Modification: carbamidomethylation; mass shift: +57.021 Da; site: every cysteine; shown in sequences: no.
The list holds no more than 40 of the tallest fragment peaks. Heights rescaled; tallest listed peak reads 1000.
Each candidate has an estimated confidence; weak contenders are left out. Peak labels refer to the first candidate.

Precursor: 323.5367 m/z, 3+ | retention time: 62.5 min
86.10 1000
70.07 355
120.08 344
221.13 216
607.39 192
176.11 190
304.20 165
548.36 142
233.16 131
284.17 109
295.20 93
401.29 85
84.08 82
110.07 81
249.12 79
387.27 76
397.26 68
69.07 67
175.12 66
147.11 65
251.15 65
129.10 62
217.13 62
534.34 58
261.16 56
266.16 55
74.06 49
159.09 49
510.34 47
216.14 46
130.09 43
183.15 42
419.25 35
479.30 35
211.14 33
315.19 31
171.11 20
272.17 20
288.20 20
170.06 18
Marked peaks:
  147.11 y1+
  74.06 y1++
  284.17 y2+
  397.26 y3+
  510.34 y4+
  607.39 y5+
  304.20 y5++
  261.16 b2+
  129.10 y1-H2O+
  130.09 y1-NH3+
  266.16 y2-H2O+
  233.16 a2+
  183.15 int(PL-CO)
  211.14 int(PL)
  221.13 int(FT-CO)
  249.12 int(FT)
  251.15 int(LH)
  70.07 P immonium
  84.08 K-NH3 immonium
  86.10 L/I immonium
  110.07 H immonium
  120.08 F immonium
Possible identities:
* IFTPLLHK (99%)
Calculated mass: 967.5855 Da | Bonds covered: 6 of 7 | Measured neutral mass: 967.588 Da | Order taken from the database: I1-F2

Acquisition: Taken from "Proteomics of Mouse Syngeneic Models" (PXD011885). Material from Mus musculus was analysed. Sample details: strain: EMT6; tumor type: breast cancer; extract: membrane-enriched fraction. Proteins were digested with trypsin. Data were collected with HCD fragmentation on Q Exactive.